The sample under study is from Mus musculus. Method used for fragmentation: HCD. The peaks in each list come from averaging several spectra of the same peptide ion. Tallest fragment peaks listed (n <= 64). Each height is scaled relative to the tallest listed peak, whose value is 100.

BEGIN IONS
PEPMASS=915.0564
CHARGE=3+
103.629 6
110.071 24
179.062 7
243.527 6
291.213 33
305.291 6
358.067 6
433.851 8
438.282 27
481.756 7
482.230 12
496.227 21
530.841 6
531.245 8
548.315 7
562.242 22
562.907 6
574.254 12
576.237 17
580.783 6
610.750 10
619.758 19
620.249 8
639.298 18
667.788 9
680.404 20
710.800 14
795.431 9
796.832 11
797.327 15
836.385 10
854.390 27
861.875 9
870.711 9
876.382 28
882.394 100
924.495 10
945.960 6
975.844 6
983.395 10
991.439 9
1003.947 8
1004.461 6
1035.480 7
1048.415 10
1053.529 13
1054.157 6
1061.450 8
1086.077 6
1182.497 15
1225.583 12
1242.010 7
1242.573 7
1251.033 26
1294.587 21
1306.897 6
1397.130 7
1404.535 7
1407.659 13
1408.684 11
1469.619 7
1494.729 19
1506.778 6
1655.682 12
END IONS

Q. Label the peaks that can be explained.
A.
y(1): 291.213
y(2): 438.282
y(4): 680.404
y(5): 795.431
y(6): 924.495
y(7): 1053.529
y(9): 1225.583
y(12) 2+: 796.832
b(4): 639.298
b(6): 854.390
b(7): 991.439
b(7) 2+: 496.227
b(8) 2+: 576.237
b(9) 2+: 619.758
y(7)-H2O: 1035.480
y(10)-H3PO4: 1294.587
y(11)-H3PO4: 1407.659
y(12)-H3PO4: 1494.729
y(16)-H3PO4 2+: 1003.947
y(17)-H3PO4 2+: 1061.450
y(19)-H3PO4 2+: 1182.497
b(6)-H2O: 836.385
b(9)-H2O 2+: 610.750
b(10)-NH3 2+: 667.788
b(11)-H3PO4 2+: 710.800
b(16)-H3PO4 2+: 983.395
prec-H3PO4 3+: 882.394
imm. H: 110.071
b(9) 2+ M+1: 620.249
y(12) 2+ M+1: 797.327
y(16)-H3PO4 2+ M+1: 1004.461
y(11)-H3PO4 M+1: 1408.684

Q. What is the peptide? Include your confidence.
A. [iTRAQ4plex]-HNQDSQHC[Carbamidomethyl]SLS[Phospho]GDEEDELFK[iTRAQ4plex]
Reliability: probable
Other contenders: [iTRAQ4plex]-HNQDSQHC[Carbamidomethyl]S[Phospho]LSGDEEDELFK[iTRAQ4plex] [unlikely]
These differ only in where the modification sits.

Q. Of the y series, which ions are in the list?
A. y1, y2, y4, y5, y6, y7, y9 and y12.

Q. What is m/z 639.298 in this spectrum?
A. That's b(4) at m/z 639.298, in other words the first 4 residues (HNQD), charge 1+.

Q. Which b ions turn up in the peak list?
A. b4, b6, b7, b8 and b9.

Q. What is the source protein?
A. FK506-binding protein 15 (Fkbp15, Q6P9Q6), residues 1149 to 1168.